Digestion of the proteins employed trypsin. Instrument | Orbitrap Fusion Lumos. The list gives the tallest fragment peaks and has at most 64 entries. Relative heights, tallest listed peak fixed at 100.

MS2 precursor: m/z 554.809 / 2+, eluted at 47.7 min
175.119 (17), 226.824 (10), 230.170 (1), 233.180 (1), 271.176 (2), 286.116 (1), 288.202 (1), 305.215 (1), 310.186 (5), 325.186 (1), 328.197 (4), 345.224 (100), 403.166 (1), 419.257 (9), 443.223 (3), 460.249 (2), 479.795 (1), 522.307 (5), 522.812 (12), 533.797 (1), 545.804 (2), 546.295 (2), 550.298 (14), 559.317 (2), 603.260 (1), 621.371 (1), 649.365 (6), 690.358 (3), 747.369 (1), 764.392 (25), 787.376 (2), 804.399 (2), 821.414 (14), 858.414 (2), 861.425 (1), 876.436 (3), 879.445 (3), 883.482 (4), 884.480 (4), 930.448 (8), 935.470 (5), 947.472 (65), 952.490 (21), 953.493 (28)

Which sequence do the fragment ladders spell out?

The precursor sits at m/z 554.809 with charge 2+, so the neutral mass is 1107.603 Da.

The y-ion series, read from the C-terminus, with a start of 19.018 (water plus a proton):
y1 175.119: +156.101 = R
y2 288.202: +113.083 = L/I
y3 345.224: +57.022 = G
y4 460.249: +115.025 = D
y5 559.317: +99.068 = V
y6 690.358: +131.041 = M
Last y ion to whole peptide (MH+): 418.25 = N with the terminal +304.21

With a proton (1.007) as the starting point, the b ladder from the N-terminus reads:
b1 419.257: +418.250 = N with the terminal +304.21
b2 550.298: +131.041 = M
b3 649.365: +99.067 = V
b4 764.392: +115.027 = D
b5 821.414: +57.022 = G
Taking water and the last b ion from MH+ leaves 269.19 = maybe L/I + R; order not shown

The match is [TMTpro]-NMVDGIR (calculated mass 1107.603 Da). Caveat: nothing in these steps tells L from I.

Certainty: confident
Ions assigned: 345.224: y3+, 764.392: b4+, 175.119: y1+, 821.414: b5+, 550.298: b2+, 419.257: b1+, 649.365: b3+, 522.307: a2+, 328.197: y3-NH3+, 690.358: y6+, 443.223: y4-NH3+, 460.249: y4+, 545.804: precursor-H2O++, 546.295: precursor-NH3++, 559.317: y5+, 271.176: y2-NH3+, 288.202: y2+, 621.371: a3+, 403.166: int. MVDG, 747.369: b4-NH3+, 305.215: tag ion